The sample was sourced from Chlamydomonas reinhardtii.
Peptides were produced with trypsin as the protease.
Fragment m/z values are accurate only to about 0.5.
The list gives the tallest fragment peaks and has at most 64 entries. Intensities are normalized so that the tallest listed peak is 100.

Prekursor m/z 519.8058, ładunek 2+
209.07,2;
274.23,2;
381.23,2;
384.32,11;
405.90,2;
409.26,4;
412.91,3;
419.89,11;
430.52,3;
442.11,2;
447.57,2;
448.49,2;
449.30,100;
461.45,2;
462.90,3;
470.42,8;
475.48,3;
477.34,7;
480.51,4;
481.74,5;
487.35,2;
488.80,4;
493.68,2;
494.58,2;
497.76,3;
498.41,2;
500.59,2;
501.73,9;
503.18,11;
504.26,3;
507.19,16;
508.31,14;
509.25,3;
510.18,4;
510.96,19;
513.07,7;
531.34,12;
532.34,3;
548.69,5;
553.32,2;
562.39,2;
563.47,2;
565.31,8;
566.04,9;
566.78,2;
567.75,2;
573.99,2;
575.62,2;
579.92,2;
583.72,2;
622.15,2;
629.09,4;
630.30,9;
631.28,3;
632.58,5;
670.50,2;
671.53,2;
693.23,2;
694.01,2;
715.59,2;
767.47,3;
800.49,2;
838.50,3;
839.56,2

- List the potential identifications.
  VTAHVTALAR
Est. probability: 99%

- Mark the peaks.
  y5: 531.34
y6: 630.30
y7: 767.47
y7++: 384.32
y8: 838.50
y8++: 419.89
b4: 409.26
p-H2O++: 510.96
y5 13C: 532.34
y6 13C: 631.28
y8 13C: 839.56

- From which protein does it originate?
  Phosphoenolpyruvate carboxylase 2 (Ppc2, Q6R2V6), residues 281 to 290 (not unique: other genes encoding it, 1).